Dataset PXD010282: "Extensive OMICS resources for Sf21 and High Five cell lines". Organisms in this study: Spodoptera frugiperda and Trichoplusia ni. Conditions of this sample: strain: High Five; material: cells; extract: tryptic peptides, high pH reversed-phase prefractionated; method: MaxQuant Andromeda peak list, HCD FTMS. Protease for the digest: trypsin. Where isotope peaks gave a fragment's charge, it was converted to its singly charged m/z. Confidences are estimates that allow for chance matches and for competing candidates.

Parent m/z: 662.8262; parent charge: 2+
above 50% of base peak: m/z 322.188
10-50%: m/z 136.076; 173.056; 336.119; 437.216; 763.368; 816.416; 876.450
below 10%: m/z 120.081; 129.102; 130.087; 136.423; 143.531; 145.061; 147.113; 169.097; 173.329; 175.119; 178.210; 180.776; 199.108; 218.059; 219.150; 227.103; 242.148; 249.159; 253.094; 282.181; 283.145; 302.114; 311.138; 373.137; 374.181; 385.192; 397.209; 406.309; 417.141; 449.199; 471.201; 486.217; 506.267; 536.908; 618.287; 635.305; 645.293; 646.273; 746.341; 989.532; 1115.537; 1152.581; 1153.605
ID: [Carbamyl]-EYIIQEDLMK (prob. 0.90)
Modified residues: carbamylation on the N-terminus | Calculated mass: 1323.6381 Da | Error: -0.2 ppm | Stretches of unproven order: D7-M9
Fragment ions: 129.102 -> y1-H2O+; 130.087 -> y1-NH3+; 136.076 -> Imm-Y; 145.061 -> a1+; 147.113 -> y1+; 173.056 -> b1+; 336.119 -> b2+; 373.137 -> internal QED; 449.199 -> b3+; 486.217 -> internal IQED; 506.267 -> y4+; 618.287 -> y5-NH3+; 635.305 -> y5+; 746.341 -> y6-NH3+; 763.368 -> y6+; 876.450 -> y7+; 989.532 -> y8+; 1152.581 -> y9+